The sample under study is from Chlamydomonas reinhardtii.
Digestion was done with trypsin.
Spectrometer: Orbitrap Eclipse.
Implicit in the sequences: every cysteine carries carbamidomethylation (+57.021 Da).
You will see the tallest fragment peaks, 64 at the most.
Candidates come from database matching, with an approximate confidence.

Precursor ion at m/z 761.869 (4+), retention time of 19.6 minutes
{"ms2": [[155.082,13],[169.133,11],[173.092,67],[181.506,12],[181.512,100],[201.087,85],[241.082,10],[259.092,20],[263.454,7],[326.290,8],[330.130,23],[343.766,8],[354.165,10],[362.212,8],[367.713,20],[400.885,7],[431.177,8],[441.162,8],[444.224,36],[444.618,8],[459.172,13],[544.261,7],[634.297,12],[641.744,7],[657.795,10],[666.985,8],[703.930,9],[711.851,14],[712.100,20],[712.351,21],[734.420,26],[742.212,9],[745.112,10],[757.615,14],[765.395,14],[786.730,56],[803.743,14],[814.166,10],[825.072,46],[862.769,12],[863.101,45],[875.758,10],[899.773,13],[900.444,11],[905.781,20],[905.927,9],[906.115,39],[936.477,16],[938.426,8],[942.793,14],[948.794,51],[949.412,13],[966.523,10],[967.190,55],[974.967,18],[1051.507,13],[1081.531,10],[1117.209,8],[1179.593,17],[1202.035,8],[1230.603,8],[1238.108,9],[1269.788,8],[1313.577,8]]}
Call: AEEELDPVTLHNSALINM(ox)DSDPTGGFKK - 0.90
Mods: oxidation on M18
Molecular formula: C130H206N34O48S
Calculated monoisotopic mass: 3043.4444 Da
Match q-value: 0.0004
Protein: Uncharacterized protein (CHLRE_07g342200v5, A8ITN7)
Residues: 270-297
Taxon: Chlamydomonas reinhardtii
Observed mass: 3043.447 Da
Stretches of unproven order: A1-E2, P7-V8, T9-M18, S20-D21, P22-K28
Interpreted peaks: a2 at 173.092 | b2 at 201.087 | EE-H2O internal at 241.082 | EE internal at 259.092 | b3 at 330.130 | y7 2+ at 367.713 | a4 at 431.177 | b4-H2O at 441.162 | b4 at 459.172 | y26 4+ at 711.851 | y26 4+ 13C at 712.100 | y26 4+ 13C2 at 712.351 | y7 at 734.420 | precursor-NH3 4+ at 757.615 | y22 3+ at 786.730 | y23 3+ at 825.072 | y24 3+ at 862.769 | y25 3+ at 905.781 | y25 3+ 13C at 906.115 | y9 at 936.477 | y26 3+ at 948.794 | y10 at 1051.507 | y20 2+ at 1081.531 | y22 2+ at 1179.593